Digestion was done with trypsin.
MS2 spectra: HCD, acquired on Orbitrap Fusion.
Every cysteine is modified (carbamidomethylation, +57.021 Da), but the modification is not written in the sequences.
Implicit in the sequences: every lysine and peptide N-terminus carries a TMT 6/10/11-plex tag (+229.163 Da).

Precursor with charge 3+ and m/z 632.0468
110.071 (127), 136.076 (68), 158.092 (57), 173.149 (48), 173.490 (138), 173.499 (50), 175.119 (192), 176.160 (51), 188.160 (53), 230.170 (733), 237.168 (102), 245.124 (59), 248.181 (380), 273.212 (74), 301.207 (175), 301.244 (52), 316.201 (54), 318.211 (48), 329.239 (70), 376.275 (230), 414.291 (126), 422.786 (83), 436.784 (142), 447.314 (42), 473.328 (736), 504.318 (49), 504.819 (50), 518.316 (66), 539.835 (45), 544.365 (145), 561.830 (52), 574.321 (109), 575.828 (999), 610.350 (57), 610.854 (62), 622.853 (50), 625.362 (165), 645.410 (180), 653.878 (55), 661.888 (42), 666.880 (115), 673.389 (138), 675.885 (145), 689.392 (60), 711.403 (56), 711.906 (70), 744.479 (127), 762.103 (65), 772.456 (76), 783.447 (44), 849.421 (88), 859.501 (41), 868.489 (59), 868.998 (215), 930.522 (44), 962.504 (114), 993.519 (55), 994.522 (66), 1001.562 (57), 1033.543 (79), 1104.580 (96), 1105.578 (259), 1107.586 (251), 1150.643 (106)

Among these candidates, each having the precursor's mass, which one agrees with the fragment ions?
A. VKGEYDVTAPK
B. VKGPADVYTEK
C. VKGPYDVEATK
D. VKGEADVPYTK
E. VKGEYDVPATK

Best fit: A
In terms of matched b and y ions, the counts are 16 for A, 4 for B, 3 for C, 4 for D and 11 for E.

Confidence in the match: high
Assigned peaks: b6(2+) = 575.828 | y2 = 473.328 | whole tag = 230.170 | y1 = 376.275 | y4 = 645.410 | b7(2+) = 625.362 | b8(2+) = 675.885 | y3 = 544.365 | b4(2+) = 436.784 | y5 = 744.479 | b8-H2O(2+) = 666.880 | b6 = 1150.643 | y2(2+) = 237.168 | b9(2+) M+1 = 711.906 | b1 = 329.239 | immonium Y = 136.076 | b5(2+) = 518.316 | b9(2+) = 711.403 | a1 = 301.244 | y10(2+) = 783.447 | y6 = 859.501
Probable second peptide in the scan: ALCVVTGASR (2+, m/z 631.86): y1 = 175.119 | b2 = 414.291 | b3 = 574.321 | b4 = 673.389 | y7 = 689.392 | b5 = 772.456 | y8 = 849.421 | b7 = 930.522 | y9 = 962.504 | b8 = 1001.562